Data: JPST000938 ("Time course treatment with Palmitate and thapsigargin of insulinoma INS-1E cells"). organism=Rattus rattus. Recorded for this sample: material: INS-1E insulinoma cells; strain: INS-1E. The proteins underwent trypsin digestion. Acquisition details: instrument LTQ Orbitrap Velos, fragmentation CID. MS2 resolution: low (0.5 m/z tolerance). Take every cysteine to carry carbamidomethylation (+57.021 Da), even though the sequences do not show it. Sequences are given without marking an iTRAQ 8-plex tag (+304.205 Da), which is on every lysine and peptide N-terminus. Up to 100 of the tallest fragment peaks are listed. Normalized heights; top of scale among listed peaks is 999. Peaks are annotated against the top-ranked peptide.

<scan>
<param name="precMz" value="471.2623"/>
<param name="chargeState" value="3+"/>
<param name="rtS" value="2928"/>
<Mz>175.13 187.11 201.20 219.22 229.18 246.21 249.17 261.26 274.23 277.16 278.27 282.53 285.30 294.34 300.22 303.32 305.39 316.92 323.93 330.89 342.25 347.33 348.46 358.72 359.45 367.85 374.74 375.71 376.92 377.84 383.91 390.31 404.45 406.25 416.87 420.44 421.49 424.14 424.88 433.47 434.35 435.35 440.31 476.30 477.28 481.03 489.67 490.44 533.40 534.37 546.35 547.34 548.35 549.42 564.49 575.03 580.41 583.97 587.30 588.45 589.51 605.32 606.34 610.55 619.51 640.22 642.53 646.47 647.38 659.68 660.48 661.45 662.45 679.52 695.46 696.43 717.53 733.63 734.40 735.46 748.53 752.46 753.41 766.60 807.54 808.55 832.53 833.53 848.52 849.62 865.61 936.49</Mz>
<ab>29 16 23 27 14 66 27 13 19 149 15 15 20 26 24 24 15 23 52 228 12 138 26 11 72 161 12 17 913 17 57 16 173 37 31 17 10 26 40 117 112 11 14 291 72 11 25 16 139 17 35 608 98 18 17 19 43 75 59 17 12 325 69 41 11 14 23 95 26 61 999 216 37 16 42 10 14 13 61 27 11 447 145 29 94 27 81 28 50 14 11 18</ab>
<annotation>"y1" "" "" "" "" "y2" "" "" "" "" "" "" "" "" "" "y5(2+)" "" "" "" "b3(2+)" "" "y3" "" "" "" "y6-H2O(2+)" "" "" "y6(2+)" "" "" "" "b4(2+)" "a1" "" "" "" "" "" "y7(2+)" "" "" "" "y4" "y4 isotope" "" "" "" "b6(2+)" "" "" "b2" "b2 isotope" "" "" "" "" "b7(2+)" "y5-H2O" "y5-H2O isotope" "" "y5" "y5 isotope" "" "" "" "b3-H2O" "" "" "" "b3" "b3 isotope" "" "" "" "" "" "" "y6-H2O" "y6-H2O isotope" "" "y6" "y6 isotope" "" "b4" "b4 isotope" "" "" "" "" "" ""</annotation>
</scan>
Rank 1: ELIFEETAR 99%
Mods: only the fixed ones
Chemical formula: C56[13C]7H102N15[15N]O20
Matched intensity: 76%
Bond coverage: 7 of 8
Neutral mass: 1410.765 Da